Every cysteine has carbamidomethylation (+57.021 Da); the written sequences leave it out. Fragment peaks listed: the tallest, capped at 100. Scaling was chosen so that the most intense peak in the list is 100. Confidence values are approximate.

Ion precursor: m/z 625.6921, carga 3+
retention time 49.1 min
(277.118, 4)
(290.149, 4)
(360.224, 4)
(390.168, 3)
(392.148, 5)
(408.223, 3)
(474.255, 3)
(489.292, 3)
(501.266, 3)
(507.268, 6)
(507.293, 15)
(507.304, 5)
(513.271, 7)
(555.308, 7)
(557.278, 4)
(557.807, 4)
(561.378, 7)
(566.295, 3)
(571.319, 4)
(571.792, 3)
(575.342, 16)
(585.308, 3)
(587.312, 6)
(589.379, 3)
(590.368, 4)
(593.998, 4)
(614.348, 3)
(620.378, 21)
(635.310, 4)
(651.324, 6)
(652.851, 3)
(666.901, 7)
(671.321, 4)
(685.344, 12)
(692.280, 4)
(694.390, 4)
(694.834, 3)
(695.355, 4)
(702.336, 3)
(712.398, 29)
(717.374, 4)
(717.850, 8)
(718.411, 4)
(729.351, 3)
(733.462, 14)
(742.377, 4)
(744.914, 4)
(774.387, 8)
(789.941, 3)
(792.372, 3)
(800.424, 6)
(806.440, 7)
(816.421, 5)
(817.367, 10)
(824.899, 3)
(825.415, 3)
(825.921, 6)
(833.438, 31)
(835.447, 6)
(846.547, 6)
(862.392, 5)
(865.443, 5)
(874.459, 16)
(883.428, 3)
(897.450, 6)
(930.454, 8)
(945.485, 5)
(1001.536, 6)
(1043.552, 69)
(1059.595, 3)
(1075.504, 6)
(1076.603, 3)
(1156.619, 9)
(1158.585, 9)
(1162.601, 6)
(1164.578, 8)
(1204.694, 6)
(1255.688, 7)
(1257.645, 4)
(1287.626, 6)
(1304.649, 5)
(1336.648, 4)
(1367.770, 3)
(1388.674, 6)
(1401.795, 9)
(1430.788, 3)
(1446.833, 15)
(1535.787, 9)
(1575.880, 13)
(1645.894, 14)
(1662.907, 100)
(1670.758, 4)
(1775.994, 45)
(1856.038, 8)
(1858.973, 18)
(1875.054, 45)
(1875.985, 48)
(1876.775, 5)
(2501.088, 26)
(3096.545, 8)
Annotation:
1662.91 → y14
1775.99 → y15
1875.05 → p
620.38 → y5
1446.83 → y12
507.29 → y4
733.46 → y6
1645.89 → y14-NH3
1575.88 → y13
806.44 → b14-H2O 2+
1255.69 → b11
666.90 → y11 2+
1204.69 → y10
846.55 → y7
360.22 → y3
1076.60 → y9
Possible peptides:
#1 VISENKKDDLLIFNVK | 99%
PTMs: none; Chemical formula: C85H143N21O26; Mass error: +1.7 ppm; Matched intensity: 34%; Backbone bonds with an ion: 12 of 15; From protein: TPR repeat containing protein-like protein (B3G4D9); Residues: 180-195; Order not shown by the fragments: N14-K16

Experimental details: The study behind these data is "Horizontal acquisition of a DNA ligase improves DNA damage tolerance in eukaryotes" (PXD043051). The sample was taken from Adineta vaga. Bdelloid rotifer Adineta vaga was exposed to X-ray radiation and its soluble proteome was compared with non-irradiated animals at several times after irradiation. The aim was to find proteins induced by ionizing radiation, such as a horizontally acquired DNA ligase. Conditions of this sample: material: whole animal soluble protein extract. Proteolysis was carried out with trypsin. Acquisition was done on timsTOF Pro.